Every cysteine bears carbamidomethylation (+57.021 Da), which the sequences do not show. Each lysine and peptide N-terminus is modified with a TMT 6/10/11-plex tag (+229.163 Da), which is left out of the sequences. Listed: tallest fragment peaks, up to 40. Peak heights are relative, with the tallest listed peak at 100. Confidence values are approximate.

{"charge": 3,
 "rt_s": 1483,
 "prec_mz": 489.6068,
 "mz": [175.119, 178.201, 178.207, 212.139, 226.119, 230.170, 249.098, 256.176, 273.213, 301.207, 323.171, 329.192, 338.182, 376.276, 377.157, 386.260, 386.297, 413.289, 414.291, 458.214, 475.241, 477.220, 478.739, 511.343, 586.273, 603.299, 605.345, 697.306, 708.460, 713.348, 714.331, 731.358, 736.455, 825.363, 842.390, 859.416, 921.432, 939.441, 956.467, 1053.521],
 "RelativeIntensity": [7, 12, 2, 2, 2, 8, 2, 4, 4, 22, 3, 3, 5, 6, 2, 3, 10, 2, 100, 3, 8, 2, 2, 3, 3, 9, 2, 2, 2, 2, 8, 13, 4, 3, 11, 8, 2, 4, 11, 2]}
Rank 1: ALPPQQQHYR - near certain, 99%
Monoisotopic mass: 1465.7993 Da; Share of listed intensity explained: 83%; Cleavages seen: 9 of 9; Organism: Mus musculus
Peaks accounted for: 175.12 (y1); 226.12 (internal PQ); 230.17 (tag ion); 273.21 (a1); 301.21 (b1); 323.17 (internal PPQ); 338.18 (y2); 386.30 (a2); 414.29 (b2); 458.21 (y3-NH3); 475.24 (y3); 478.74 (y7^2); 511.34 (b3); 586.27 (y4-NH3); 603.30 (y4); 708.46 (a5); 714.33 (y5-NH3); 731.36 (y5); 736.46 (b5); 842.39 (y6-NH3); 859.42 (y6); 939.44 (y7-NH3); 956.47 (y7); 1053.52 (y8)

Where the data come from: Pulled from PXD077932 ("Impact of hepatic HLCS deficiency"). Species of origin: Mus musculus. The sample: run type: fraction series; material: liver; genotype: Hlcs floxed; time: 24 h fasted; tmt mix: eGFP-injected control and iCre-injected Hlcs liver knockout; fraction: 16. Proteins were proteolysed with trypsin. Spectra were recorded on Orbitrap Fusion Lumos using HCD fragmentation.